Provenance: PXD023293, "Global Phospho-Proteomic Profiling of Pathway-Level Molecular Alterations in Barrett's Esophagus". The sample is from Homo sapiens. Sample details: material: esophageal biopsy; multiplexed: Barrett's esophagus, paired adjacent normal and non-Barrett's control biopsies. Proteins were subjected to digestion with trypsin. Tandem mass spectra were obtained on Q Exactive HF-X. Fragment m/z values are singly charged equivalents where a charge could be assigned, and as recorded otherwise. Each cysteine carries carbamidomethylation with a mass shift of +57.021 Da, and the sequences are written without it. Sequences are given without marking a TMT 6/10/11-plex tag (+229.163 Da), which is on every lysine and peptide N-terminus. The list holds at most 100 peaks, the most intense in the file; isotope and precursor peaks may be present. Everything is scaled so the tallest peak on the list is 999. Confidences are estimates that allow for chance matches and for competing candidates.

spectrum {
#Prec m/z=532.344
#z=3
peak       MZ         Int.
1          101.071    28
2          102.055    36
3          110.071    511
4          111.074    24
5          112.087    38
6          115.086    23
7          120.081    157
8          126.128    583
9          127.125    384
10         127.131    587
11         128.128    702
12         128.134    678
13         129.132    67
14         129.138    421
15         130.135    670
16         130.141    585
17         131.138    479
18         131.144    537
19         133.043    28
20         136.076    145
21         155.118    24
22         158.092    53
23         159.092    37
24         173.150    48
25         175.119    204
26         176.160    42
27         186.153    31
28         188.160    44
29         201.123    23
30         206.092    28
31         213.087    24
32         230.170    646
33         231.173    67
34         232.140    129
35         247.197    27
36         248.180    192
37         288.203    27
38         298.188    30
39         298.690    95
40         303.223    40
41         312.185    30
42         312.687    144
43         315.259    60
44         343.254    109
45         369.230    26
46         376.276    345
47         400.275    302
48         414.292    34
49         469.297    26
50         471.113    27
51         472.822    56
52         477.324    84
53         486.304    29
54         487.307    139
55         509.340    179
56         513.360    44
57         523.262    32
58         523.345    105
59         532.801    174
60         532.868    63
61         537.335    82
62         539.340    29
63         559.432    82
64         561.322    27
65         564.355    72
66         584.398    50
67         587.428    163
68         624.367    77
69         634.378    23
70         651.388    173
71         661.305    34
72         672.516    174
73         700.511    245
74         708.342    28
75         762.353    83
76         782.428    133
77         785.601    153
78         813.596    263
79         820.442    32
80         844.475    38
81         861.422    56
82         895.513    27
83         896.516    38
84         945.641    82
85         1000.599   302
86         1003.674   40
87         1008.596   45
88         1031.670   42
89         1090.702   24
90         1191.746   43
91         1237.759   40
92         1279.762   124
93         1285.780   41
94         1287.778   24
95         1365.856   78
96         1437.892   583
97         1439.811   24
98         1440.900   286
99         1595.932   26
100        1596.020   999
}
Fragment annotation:
376.276: y1
477.324: y2
564.355: y3
651.388: y4
782.428: y5
895.513: y6
1008.596: y7
587.428: b1
700.511: b2
813.596: b3
472.822: b4^2
1031.670: b5
559.432: a1
672.516: a2
785.601: a3
1003.674: a5
230.170: tag ion
126.128: reporter
127.125: reporter
127.131: reporter
128.128: reporter
128.134: reporter
129.132: reporter
129.138: reporter
130.135: reporter
130.141: reporter
131.138: reporter
131.144: reporter
231.173: tag ion M+1
Potential peptides:
  KLLMSSTK | very high
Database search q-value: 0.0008
Protein: Exosome complex component RRP46 (EXOSC5, Q9NQT4)
Organism: Homo sapiens
Order not shown by the fragments: none